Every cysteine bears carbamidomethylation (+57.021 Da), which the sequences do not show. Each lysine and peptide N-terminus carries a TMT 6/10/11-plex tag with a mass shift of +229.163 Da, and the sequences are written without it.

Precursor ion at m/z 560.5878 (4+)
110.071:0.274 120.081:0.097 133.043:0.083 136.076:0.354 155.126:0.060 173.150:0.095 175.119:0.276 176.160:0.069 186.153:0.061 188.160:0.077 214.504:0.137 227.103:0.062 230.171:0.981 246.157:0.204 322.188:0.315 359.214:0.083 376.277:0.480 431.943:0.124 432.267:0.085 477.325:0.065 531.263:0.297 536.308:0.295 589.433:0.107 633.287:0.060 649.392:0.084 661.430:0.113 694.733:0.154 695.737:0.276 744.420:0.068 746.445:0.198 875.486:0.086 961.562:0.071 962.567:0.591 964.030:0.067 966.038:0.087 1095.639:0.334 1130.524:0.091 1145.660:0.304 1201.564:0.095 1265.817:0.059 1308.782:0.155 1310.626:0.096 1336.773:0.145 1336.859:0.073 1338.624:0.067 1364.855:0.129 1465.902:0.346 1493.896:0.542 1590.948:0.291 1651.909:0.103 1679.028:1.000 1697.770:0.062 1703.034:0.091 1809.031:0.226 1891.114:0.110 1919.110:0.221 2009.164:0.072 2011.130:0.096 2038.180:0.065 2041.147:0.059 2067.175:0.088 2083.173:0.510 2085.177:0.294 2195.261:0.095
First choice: GKYKEAEPLCK, probability 0.99
Monoisotopic mass: 2238.3218 Da | Error: +0.2 ppm | Intensity explained: 33% | Observed mass: 2238.322 Da | Order taken from the database: G1-E5
Labelled peaks:
  376.28 y1
  536.31 y2
  649.39 y3
  746.45 y4
  875.49 y5
  431.94 b5³⁺
  1364.86 b6
  1493.90 b7
  1590.95 b8
  1336.86 a6
  1465.90 a7
  133.04 immonium C(cam)
  136.08 immonium Y
  230.17 cleaved tag

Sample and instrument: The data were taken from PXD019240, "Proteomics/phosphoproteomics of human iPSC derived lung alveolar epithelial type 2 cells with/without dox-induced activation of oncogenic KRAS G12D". The sample analysed here came from Homo sapiens. The sample: strain: iPSC line with NKX2-1 GFP and SFTPC tdTomato reporters; material: iPSC-derived alveolar epithelial type 2 cells; genotype: doxycycline-inducible KRAS G12D in AAVS1; extract: whole proteome; tmt mix: doxycycline vs vehicle. Enzyme: trypsin. The mass spectrometer used for acquisition was Q Exactive HF-X. Multiply charged fragments may be listed at their singly charged m/z, since the data were charge-deconvoluted.